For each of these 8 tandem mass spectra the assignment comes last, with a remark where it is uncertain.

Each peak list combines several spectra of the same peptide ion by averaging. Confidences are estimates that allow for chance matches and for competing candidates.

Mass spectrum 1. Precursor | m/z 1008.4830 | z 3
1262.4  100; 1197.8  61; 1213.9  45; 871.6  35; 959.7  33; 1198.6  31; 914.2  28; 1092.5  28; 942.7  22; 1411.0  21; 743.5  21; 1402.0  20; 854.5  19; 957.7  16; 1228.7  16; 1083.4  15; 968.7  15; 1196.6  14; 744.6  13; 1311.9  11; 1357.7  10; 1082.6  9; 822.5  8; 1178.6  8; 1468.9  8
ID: EGSINEDIVKEAS(ph)ITEEVEQIEPVTGK (55%) / EGSINEDIVKEASIT(ph)EEVEQIEPVTGK (15%) / EGS(ph)INEDIVKEASITEEVEQIEPVTGK (15%)
The doubt is over which residue is modified.
Fragment ions under the best match:
1262.4 y_22(2+) or b_22(2+)
1197.8 y_21(2+) or b_21(2+)
871.6 y_8
914.2 b_17-H3PO4(2+)
1092.5 b_20-H3PO4(2+)
1411.0 b_25(2+)
743.5 y_7
854.5 y_8-NH3
957.7 b_9
1228.7 y_11
1083.4 y_19(2+)
1196.6 b_11-H2O
744.6 y_7 isotope
1357.7 y_12
1082.6 y_10-NH3

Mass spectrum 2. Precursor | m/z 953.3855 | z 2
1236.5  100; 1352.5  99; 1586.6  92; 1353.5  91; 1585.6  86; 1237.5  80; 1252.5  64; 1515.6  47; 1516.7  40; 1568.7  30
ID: STTTYTS(ph)EDEYNISSK (20%) / STTTYTSEDEY(ph)NISSK (20%) / STTTYT(ph)SEDEYNISSK (10%) / anything else (50%)
The doubt is over which residue is modified.
Fragment ions under the best match:
1352.5 y_11
1586.6 b_13 isotope
1353.5 y_11 isotope
1585.6 b_13
1515.6 y_12
1516.7 y_12 isotope

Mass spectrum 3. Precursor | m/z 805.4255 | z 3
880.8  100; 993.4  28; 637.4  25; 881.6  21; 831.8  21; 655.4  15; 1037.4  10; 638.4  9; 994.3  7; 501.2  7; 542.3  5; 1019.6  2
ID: DIILSLPPDLGPALQELKAPS(ph)F (90%)
Fragment ions:
880.8 y_16(2+)
993.4 b_19(2+)
637.4 b_6-H2O
831.8 y_15(2+) or y_16-H3PO4(2+)
655.4 b_6
1037.4 y_19(2+)
638.4 b_6-H2O isotope
501.2 y_4
542.3 b_5

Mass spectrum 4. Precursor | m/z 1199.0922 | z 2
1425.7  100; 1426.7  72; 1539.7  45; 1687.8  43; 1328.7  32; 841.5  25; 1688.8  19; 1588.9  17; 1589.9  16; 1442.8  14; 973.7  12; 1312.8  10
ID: NLPVSTVFNPNEMIDVIS(ph)VTK (55%) / NLPVSTVFNPNEMIDVISVT(ph)K (30%)
The doubt is over which residue is modified.
Fragment ions under the best match:
1425.7 y_12
1426.7 y_12 isotope
1539.7 y_13
1687.8 y_15-H3PO4
1328.7 y_11
841.5 y_7 or b_8-NH3
1688.8 y_15-H3PO4 isotope
1588.9 y_14-H3PO4
1589.9 y_14-H3PO4 isotope
1312.8 b_12

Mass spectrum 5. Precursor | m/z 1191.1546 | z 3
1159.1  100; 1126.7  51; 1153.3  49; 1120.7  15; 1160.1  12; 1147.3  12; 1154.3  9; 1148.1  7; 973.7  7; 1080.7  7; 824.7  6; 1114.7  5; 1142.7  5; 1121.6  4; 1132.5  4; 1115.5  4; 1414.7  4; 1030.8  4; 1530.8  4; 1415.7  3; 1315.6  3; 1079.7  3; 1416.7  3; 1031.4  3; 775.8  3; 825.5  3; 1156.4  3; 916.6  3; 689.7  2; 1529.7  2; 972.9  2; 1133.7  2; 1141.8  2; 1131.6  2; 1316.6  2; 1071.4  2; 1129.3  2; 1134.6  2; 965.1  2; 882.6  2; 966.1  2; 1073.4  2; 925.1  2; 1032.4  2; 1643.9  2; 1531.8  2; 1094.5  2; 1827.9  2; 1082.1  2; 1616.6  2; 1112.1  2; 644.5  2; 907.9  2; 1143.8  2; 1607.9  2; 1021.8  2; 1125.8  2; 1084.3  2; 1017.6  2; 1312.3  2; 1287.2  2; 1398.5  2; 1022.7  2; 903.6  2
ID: KNSSNNNNNNTIVDIS(ph)DGDYT(ph)NDEEGTNKPK (70%) / KNSSNNNNNNTIVDIS(ph)DGDY(ph)TNDEEGTNKPK (15%) / anything else (15%)
The doubt is over which residue is modified.
Fragment ions under the best match:
1414.7 b_13
1315.6 b_12
1079.7 y_18(2+)
916.6 y_16-H3PO4(2+)
689.7 y_12-H3PO4(2+)
1529.7 b_14
972.9 y_17-H3PO4(2+)
1131.6 y_10
1316.6 b_12 isotope

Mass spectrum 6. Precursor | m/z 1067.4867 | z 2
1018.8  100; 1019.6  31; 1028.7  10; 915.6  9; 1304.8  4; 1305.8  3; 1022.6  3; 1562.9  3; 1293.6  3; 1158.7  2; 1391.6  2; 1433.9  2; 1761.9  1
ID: MTGS(ph)DEEFEIGDILEIKK (50%) / MT(ph)GSDEEFEIGDILEIKK (40%)
The doubt is over which residue is modified.
Fragment ions under the best match:
1018.8 p-H3PO4(2+)
1028.7 y_9
915.6 y_8
1304.8 y_11
1305.8 y_11 isotope
1562.9 y_13
1293.6 b_12-H3PO4
1391.6 b_12
1433.9 y_12
1761.9 b_16-H3PO4

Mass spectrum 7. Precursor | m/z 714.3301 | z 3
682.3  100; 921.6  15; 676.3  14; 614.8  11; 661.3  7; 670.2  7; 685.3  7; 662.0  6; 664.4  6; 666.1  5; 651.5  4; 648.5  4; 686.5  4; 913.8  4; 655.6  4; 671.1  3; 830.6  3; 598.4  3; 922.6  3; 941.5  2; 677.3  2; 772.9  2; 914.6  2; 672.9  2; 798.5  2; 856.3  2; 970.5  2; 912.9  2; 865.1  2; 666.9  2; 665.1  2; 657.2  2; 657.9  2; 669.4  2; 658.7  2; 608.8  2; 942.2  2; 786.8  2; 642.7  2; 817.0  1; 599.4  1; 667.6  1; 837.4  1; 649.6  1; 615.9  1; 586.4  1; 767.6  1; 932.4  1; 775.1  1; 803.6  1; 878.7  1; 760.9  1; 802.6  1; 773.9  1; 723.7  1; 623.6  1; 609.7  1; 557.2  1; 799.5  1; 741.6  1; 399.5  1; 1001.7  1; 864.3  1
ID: TTLS(ph)DNEKATSDLSSIHNK (45%) / TTLSDNEKATS(ph)DLSSIHNK (20%) / TTLSDNEKAT(ph)SDLSSIHNK (10%) / T(ph)TLSDNEKATSDLSSIHNK (5%) / anything else (20%)
The doubt is over which residue is modified.
Fragment ions under the best match:
614.8 b_11(2+)
685.3 y_6
798.5 y_7
799.5 y_7 isotope

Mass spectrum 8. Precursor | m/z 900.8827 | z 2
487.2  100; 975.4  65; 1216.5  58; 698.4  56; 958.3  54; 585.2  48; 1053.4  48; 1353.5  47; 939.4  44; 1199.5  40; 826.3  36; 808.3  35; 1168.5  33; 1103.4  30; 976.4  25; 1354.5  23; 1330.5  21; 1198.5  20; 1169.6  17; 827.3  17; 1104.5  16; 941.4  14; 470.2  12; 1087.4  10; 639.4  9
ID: STMQGQDNIQINS(ph)ER (99%)
Fragment ions:
487.2 y_4-H3PO4 or b_5-H2O
975.4 b_9
1216.5 b_11
698.4 y_5
958.3 b_9-NH3
585.2 y_4
1053.4 y_8
1353.5 y_11
939.4 y_7
1199.5 b_11-NH3
826.3 y_6
808.3 y_14-H3PO4(2+) or y_6-H2O
1168.5 y_9
1103.4 b_10
976.4 b_9 isotope
1354.5 y_11 isotope
1330.5 b_12
1198.5 y_10-H3PO4 or b_11-H2O
1169.6 y_9 isotope
827.3 y_6 isotope
1104.5 b_10 isotope
470.2 y_7(2+)

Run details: Sample species: Plasmodium falciparum. MS2 fragmentation method: CID. MS2 resolution: low (0.5 m/z tolerance).